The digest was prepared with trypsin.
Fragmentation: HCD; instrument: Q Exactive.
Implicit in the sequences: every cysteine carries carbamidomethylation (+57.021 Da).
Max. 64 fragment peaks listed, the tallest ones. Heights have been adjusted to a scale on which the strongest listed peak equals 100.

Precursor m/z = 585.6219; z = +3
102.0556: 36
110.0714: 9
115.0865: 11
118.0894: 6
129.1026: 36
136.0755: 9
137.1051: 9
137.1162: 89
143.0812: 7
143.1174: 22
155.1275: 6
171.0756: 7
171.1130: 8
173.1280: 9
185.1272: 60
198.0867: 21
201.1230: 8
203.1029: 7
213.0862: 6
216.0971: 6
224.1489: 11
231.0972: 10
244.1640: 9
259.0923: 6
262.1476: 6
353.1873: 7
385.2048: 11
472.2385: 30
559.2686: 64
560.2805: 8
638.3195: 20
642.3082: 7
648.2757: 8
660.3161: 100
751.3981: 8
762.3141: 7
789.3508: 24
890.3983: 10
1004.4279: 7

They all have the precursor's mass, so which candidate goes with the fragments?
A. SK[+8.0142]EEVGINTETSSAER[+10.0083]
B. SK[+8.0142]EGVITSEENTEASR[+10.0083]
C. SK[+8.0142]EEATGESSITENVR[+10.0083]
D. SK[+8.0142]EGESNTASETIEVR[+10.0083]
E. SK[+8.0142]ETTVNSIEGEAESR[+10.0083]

A fits best. In terms of matched b and y ions, the counts are 12 for A, 5 for B, 3 for C, 3 for D and 5 for E.

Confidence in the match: confident
Annotated peaks: Imm-E (102.0556) | int. GI-CO (143.1174) | int. GI (171.1130) | y1 (185.1272) | int. NT-H2O (198.0867) | int. TE-CO (203.1029) | int. TE-H2O (213.0862) | int. NT (216.0971) | b2 (224.1489) | int. TE (231.0972) | int. EE (259.0923) | b3 (353.1873) | y3 (385.2048) | y4 (472.2385) | y5 (559.2686) | b6 (638.3195) | b12 2+ (642.3082) | y6 (660.3161) | b7 (751.3981) | y7 (789.3508) | y8 (890.3983) | y9 (1004.4279)